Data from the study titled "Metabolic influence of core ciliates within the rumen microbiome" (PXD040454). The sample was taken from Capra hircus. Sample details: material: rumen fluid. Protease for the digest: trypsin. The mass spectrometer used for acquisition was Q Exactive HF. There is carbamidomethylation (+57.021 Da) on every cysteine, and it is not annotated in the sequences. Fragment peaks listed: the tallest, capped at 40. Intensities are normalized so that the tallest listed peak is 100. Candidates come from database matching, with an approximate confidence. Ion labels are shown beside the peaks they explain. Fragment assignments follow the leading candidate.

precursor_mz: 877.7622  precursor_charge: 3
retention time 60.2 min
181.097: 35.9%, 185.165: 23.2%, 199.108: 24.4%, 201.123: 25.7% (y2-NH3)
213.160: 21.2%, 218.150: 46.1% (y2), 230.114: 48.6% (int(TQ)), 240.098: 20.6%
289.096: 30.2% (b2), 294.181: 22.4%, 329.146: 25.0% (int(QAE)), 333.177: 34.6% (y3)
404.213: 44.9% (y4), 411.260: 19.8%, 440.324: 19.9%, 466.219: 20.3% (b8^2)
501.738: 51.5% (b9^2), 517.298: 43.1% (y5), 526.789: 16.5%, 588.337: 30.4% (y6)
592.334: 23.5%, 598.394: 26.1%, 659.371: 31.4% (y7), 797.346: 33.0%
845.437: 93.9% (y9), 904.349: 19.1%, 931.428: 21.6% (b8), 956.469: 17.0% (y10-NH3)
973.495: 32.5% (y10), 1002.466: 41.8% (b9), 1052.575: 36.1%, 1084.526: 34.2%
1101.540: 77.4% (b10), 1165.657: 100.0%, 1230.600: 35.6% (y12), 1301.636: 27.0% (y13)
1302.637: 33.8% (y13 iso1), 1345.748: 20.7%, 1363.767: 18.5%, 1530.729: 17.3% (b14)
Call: CQNSKLEAAVTQAEQQGEAALADAK
Assignment confidence: confident
Monoisotopic mass: 2630.2606 Da
Measured neutral mass: 2630.265 Da
Residues the ladder does not order: C1-Q2, N3-A8, T11-Q12, G17-E18, A24-K25